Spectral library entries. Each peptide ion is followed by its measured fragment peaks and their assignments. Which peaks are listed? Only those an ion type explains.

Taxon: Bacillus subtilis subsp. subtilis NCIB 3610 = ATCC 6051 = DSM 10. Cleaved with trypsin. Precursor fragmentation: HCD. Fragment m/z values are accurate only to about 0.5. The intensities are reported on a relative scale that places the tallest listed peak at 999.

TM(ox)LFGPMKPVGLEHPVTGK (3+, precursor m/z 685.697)
249.0=999 <b2>
305.2=399 <y3>
344.1=192 <b3-H2O>
362.2=362 <b3>
501.1=781 <y5>
502.0=277 <y5 13C>
638.2=257 <y6>
745.6=229 <y14++>
767.4=186 <y7>
847.4=304 <y16++>
904.2=411 <y17++>
937.4=208 <y9>
1133.6=846 <y11>
1134.6=421 <y11 13C>
1157.5=224 <b11-H2O>
Chance of being right: 99%